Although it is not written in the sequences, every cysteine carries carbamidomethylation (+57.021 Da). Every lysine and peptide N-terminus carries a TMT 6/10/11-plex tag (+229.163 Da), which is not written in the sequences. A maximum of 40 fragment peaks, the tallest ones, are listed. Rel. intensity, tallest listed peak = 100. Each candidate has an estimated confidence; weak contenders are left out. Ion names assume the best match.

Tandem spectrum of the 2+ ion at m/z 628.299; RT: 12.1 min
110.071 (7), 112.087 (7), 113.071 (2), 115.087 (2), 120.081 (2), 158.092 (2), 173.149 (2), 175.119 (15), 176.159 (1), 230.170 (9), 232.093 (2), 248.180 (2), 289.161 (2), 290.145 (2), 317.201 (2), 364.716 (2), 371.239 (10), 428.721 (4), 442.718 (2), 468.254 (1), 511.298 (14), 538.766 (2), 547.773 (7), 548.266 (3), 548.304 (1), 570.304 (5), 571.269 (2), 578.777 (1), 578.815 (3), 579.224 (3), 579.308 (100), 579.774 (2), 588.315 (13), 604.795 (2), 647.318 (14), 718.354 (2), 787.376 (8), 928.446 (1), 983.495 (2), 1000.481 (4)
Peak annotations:
| m/z | ion |
|---|---|
| 175.119 | y1 |
| 371.239 | y3 |
| 317.201 | b1 |
| 647.318 | b4 |
| 718.354 | b5 |
| 158.092 | y1-NH3 |
| 511.298 | y5-H3PO4 |
| 787.376 | b6-H3PO4 |
| 983.495 | b8-H3PO4 |
| 579.308 | prec-H3PO4(2+) |
| 112.087 | Imm-R-NH3 |
| 230.170 | whole tag |
Candidate peptides:
1. SSQDAS[+79.9663]PVR (near certain, 99%)
PTMs: phosphorylation on S6
Chemical formula: C45[13C]4H84N14[15N]O21P
Calculated mass: 1254.5808 Da
Bonds covered: 5 of 8
Protein: Histone acetyltransferase KAT7a (kat7a, Q08BX4)
Protein's organism: Danio rerio
Neutral mass: 1254.583 Da
Stretches of unproven order: S2-D4, P7-V8

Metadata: Sample origin: Danio rerio. enzyme=trypsin. Precursors were fragmented using HCD; instrument: Q Exactive Plus.